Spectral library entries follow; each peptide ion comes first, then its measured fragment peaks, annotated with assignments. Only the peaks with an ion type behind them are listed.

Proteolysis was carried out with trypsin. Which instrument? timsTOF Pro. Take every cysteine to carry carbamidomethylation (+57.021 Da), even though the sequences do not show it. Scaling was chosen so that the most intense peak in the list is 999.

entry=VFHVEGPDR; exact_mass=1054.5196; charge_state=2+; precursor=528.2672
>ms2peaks
1. mz: 219.149 int: 47 annotation: a2
2. mz: 247.143 int: 32 annotation: b2
3. mz: 273.117 int: 37 annotation: y2-NH3
4. mz: 366.175 int: 32 annotation: int. HVE
5. mz: 366.187 int: 50 annotation: b3-H2O
6. mz: 384.203 int: 309 annotation: b3
7. mz: 427.195 int: 56 annotation: y4-NH3
8. mz: 444.218 int: 271 annotation: y4
9. mz: 555.250 int: 179 annotation: y5-H2O
10. mz: 556.234 int: 55 annotation: y5-NH3
11. mz: 573.261 int: 927 annotation: y5
12. mz: 672.333 int: 999 annotation: y6
13. mz: 809.386 int: 690 annotation: y7
14. mz: 956.450 int: 52 annotation: y8
Probability correct: 99%

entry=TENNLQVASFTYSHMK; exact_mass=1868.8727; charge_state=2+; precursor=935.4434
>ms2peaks
1. mz: 415.215 int: 15 annotation: y3
2. mz: 442.155 int: 30 annotation: b4-NH3
3. mz: 459.183 int: 56 annotation: b4
4. mz: 502.242 int: 43 annotation: y4
5. mz: 527.244 int: 19 annotation: y9-H2O^2+
6. mz: 544.270 int: 33 annotation: a5
7. mz: 554.256 int: 17 annotation: b5-H2O
8. mz: 555.240 int: 61 annotation: b5-NH3
9. mz: 572.263 int: 174 annotation: b5
10. mz: 665.305 int: 14 annotation: y5
11. mz: 683.294 int: 67 annotation: b6-NH3
12. mz: 700.321 int: 57 annotation: b6
13. mz: 763.382 int: 12 annotation: y13^2+
14. mz: 781.371 int: 74 annotation: b7-H2O
15. mz: 799.388 int: 59 annotation: b7
16. mz: 820.396 int: 57 annotation: y14^2+
17. mz: 870.434 int: 47 annotation: b8
18. mz: 913.424 int: 54 annotation: y7
19. mz: 926.441 int: 15 annotation: prec-H2O^2+
20. mz: 939.448 int: 13 annotation: b9-H2O
21. mz: 1000.453 int: 167 annotation: y8
22. mz: 1071.491 int: 258 annotation: y9
23. mz: 1170.554 int: 158 annotation: y10
24. mz: 1298.616 int: 97 annotation: y11
25. mz: 1621.757 int: 25 annotation: y14-H2O
26. mz: 1639.784 int: 116 annotation: y14
27. mz: 1705.791 int: 32 annotation: b15-H2O
28. mz: 1768.834 int: 25 annotation: y15
29. mz: 1869.873 int: 999 annotation: prec
Probability correct: 99%

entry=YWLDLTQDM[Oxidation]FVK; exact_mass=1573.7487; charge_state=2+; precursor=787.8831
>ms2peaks
1. mz: 322.153 int: 789 annotation: a2
2. mz: 350.148 int: 578 annotation: b2
3. mz: 415.198 int: 147 annotation: int. WLD
4. mz: 476.283 int: 140 annotation: y4-CH4SO
5. mz: 540.283 int: 132 annotation: y4
6. mz: 578.254 int: 256 annotation: b4
7. mz: 591.314 int: 65 annotation: y5-CH4SO
8. mz: 655.305 int: 259 annotation: y5
9. mz: 691.344 int: 95 annotation: b5
10. mz: 719.368 int: 72 annotation: y6-CH4SO
11. mz: 766.343 int: 78 annotation: y6-NH3
12. mz: 783.368 int: 365 annotation: y6
13. mz: 820.421 int: 347 annotation: y7-CH4SO
14. mz: 884.415 int: 959 annotation: y7
15. mz: 933.505 int: 100 annotation: y8-CH4SO
16. mz: 997.498 int: 408 annotation: y8
17. mz: 1048.526 int: 224 annotation: y9-CH4SO
18. mz: 1112.528 int: 999 annotation: y9
19. mz: 1161.615 int: 389 annotation: y10-CH4SO
20. mz: 1225.609 int: 333 annotation: y10
21. mz: 1226.613 int: 427 annotation: y10 M+1
22. mz: 1574.744 int: 178 annotation: prec
Probability correct: 99%